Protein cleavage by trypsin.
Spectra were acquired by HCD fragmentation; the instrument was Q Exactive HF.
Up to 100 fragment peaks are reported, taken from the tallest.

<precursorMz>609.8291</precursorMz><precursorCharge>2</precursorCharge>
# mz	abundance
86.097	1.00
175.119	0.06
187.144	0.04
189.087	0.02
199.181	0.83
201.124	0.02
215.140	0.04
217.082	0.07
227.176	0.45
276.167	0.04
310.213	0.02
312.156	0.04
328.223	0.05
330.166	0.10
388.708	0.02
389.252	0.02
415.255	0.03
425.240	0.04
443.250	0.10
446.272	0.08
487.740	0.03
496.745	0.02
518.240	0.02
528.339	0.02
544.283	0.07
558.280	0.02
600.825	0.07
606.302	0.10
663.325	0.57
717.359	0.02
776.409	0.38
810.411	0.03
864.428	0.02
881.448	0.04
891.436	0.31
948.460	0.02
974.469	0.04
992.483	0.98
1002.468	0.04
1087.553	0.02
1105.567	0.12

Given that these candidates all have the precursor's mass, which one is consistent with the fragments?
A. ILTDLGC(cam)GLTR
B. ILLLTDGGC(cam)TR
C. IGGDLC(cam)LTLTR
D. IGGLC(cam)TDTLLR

A = ILTDLGC(cam)GLTR. Totals of matched b and y ions: 15 for A, 6 for B, 4 for C and 2 for D.

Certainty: 99%
Annotation: y1 at 175.119, y2 at 276.167, y3 at 389.252, y4 at 446.272, y5 at 606.302, y6 at 663.325, y7 at 776.409, y7++ at 388.708, y8 at 891.436, y9 at 992.483, y9++ at 496.745, y10 at 1105.567, b2 at 227.176, b3 at 328.223, b4 at 443.250, y9-H2O at 974.469, y9-H2O++ at 487.740, y10-H2O at 1087.553, y10-H2O++ at 544.283, b3-H2O at 310.213, b4-H2O at 425.240, a2 at 199.181, a4 at 415.255, precursor-H2O++ at 600.825, internal-LT-CO at 187.144, internal-TD-CO at 189.087, internal-LT at 215.140, internal-TD at 217.082, internal-LTD-H2O at 312.156, internal-LTD at 330.166, immonium L/I at 86.097